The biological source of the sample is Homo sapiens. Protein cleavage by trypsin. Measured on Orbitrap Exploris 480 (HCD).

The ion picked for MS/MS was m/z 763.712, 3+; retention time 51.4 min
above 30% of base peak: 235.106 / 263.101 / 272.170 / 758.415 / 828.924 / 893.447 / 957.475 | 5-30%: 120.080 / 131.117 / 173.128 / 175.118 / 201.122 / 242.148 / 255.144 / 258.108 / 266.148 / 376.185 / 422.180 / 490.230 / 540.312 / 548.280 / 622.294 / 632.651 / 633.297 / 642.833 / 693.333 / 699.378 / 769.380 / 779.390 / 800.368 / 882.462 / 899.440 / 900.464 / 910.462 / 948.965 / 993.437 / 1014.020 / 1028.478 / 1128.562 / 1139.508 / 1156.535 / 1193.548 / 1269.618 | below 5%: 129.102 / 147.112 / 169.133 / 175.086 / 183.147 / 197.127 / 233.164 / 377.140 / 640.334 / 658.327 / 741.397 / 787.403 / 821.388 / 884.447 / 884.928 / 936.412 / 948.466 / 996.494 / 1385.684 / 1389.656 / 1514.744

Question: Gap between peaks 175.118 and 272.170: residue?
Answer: Gap 97.052: proline (P), residue mass 97.053.

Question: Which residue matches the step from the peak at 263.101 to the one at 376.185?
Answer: The step is 113.084; leucine or isoleucine (L/I) has residue mass 113.084 and matches it.

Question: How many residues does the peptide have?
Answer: Residue count: 19.

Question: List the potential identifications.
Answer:
  DFLQEVC(cam)LRPSADPIFEPR - 99%

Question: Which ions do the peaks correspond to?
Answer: 235.106 [a2+], 758.415 [y6+], 263.101 [b2+], 893.447 [y15++], 272.170 [y2+], 957.475 [y16++], 828.924 [y14++], 779.390 [y13++], 1014.020 [y17++], 948.965 [y16-NH3++], 120.080 [imm F], 242.148 [int. LQ], 1128.562 [y10+], 376.185 [b3+], 255.144 [y2-NH3+], 642.833 [y11++], 175.118 [y1+], 699.378 [y12++], 548.280 [y4+], 258.108 [int. QE], 948.466 [y16-H2O++], 884.447 [y15-H2O++], 884.928 [y15-NH3++]

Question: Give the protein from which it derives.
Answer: Bromodomain adjacent to zinc finger domain protein 2A (BAZ2A, Q9UIF9), residues 1474 to 1492.

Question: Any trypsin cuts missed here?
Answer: Zero missed sites.